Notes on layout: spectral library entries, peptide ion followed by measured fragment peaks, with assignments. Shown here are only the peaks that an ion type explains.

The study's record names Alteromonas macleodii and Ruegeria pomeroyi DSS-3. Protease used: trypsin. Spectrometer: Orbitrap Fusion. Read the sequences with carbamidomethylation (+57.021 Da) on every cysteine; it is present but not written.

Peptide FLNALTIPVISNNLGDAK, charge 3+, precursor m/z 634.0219
201.1229 89 y2-NH3
218.1496 90 y2
233.1643 44 a2
261.1600 18 b2
286.1393 100 internal-LGD
299.1706 29 internal-LNA
310.2107 21 internal-IPV
375.2020 17 b3
390.1965 29 y4
446.2398 26 b4
503.2799 22 y5
617.3219 20 y6
642.3602 45 b6-H2O
731.3683 25 y7
818.3994 79 y8
931.4834 92 y9
1127.6041 31 y11
P(correct): 99%

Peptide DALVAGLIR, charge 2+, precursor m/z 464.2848
158.0921 4 y1-NH3
159.0762 24 a2
171.1128 3 internal-VA
175.1187 23 y1
185.1284 2 internal-AL
185.1646 14 internal-LV-CO
187.0710 43 b2
199.1800 1 internal-LI-CO
213.1594 5 internal-LV
227.1747 1 internal-LI
228.1340 3 internal-VAG
242.1496 6 internal-AGL
271.1759 8 y2-NH3
272.1581 8 a3
284.1956 2 internal-ALV
288.2025 4 y2
300.1549 39 b3
341.2186 2 internal-LVAG
355.2340 3 internal-ALVA
384.2595 1 y3-NH3
399.2230 4 b4
401.2859 2 y3
441.2820 3 y4-NH3
458.3078 31 y4
512.3206 4 y5-NH3
529.3448 100 y5
611.3867 2 y6-NH3
628.4128 67 y6
741.4966 17 y7
P(correct): 99%

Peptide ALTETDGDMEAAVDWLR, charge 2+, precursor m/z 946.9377
157.1334 55 a2
175.1187 39 y1
185.1282 62 b2
197.1282 9 internal-LT-H2O
203.1023 28 internal-TE-CO
213.0867 23 internal-TE-H2O
215.1386 7 internal-LT
217.0817 7 internal-TD
231.0973 59 internal-TE
261.0901 5 internal-ME
268.1652 41 b3-H2O
271.1763 6 y2-NH3
286.1754 37 b3
288.0821 6 internal-DGD
288.2026 19 y2
314.1339 16 internal-TET-H2O
332.1468 16 internal-TET
389.1295 13 internal-TDGD
397.2072 24 b4-H2O
415.2193 7 b4
447.1716 12 internal-TETD
457.2566 5 y3-NH3
474.2820 100 y3
498.2551 11 b5-H2O
589.3087 62 y4
613.2823 5 b6-H2O
688.3782 39 y5
759.4138 59 y6
785.3282 6 b8-H2O
803.3414 6 b8
830.4506 86 y7
845.8693 5 y15-H2O^2
846.3715 5 y15-NH3^2
941.4831 8 y8-H2O
959.4933 63 y8
1090.5332 82 y9
1205.5590 28 y10
1262.5831 97 y11
1359.5946 5 y12-H2O
1360.5911 6 y12-NH3
1377.6097 86 y12
1460.6465 8 y13-H2O
1478.6562 91 y13
1589.6864 9 y14-H2O
1607.7008 26 y14
1708.7484 19 y15
P(correct): 99%